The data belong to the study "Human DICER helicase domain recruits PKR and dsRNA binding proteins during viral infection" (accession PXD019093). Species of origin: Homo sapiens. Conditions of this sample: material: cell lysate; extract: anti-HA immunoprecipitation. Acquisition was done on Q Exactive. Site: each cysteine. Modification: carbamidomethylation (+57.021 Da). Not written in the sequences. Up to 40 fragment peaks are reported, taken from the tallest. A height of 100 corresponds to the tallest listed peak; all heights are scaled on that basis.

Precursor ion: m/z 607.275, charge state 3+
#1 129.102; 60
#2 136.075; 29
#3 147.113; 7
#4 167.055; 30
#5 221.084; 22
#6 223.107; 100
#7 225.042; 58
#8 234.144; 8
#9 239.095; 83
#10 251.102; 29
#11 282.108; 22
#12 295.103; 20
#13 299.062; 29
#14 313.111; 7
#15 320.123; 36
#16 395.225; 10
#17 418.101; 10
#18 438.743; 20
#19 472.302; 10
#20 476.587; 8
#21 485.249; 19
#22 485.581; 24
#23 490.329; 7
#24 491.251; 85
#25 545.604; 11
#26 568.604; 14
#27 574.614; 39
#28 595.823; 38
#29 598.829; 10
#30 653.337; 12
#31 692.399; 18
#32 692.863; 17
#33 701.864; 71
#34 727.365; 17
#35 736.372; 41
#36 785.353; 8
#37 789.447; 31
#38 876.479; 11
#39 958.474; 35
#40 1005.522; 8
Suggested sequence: SYS(+79.97)PDGKESPSDKKSK
How sure: very high, 99%
Other possibilities: none close
Mods: phosphorylation on S3 | Elemental formula: C73H119N20O32P | Intensity explained: 55% | From protein: Matrin-3 (MATR3, P43243) | Organism: Homo sapiens | Residues whose order the peaks leave open: S1-Y2, G6-K7, S11-D12
What each peak is:
129.102 y1-H2O
136.075 immonium Y
147.113 y1
223.107 a2
234.144 y2
251.102 b2
320.123 b3-H3PO4
395.225 y7 2+
418.101 b3
438.743 y8 2+
490.329 y4
574.614 prec-H3PO4 3+
595.823 y11 2+
653.337 y12 2+
692.399 y6
692.863 y13-H2O 2+
701.864 y13 2+
736.372 y14-H3PO4 2+
785.353 y14 2+
789.447 y7
876.479 y8
1005.522 y9